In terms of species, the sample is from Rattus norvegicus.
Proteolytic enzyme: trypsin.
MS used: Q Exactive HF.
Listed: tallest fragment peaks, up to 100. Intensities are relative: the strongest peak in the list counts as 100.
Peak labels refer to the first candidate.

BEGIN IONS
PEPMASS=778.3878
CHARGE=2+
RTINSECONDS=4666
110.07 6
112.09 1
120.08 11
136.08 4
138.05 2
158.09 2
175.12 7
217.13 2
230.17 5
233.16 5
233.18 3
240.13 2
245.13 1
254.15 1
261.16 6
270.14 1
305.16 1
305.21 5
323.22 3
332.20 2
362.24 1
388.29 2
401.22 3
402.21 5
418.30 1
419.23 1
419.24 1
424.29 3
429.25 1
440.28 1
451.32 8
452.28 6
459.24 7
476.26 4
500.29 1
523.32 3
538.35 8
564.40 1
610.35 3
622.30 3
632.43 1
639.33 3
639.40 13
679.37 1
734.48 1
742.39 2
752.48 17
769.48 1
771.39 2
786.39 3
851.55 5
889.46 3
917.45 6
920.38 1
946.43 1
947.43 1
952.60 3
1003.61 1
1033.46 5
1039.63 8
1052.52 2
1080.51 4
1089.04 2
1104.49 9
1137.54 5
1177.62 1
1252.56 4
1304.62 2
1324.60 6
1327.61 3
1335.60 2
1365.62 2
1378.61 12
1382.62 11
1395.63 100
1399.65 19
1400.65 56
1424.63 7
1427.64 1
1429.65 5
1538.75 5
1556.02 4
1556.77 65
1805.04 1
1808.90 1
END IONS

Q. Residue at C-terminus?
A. R, that is, arginine.

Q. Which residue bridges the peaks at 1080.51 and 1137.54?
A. A difference of 57.03 is observed; it matches glycine (G), residue mass 57.02.

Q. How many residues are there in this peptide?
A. Its length is 10 residues.

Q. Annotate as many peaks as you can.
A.
175.12,y1
419.24,y3
476.26,y4
639.33,y5
786.39,y6
946.43,y7
1033.46,y8
1104.49,y9
452.28,b1
523.32,b2
610.35,b3
917.45,b5
1080.51,b6
1137.54,b7
158.09,y1-NH3
305.16,y2-NH3
402.21,y3-NH3
459.24,y4-NH3
622.30,y5-NH3
424.29,a1
889.46,a5
1052.52,a6
112.09,R-NH3 immonium
120.08,F immonium
136.08,Y immonium
305.21,intact tag

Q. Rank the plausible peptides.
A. (tmtpro)-FASC(cam)FYGPFR
Confidence: 99%

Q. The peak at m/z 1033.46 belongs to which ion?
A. m/z: 1033.46 | Ion: y8 | Description: the last 8 residues (SCFYGPFR), charge 1+

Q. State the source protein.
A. Delta-aminolevulinic acid dehydratase (Alad, P06214), residues 200 to 209.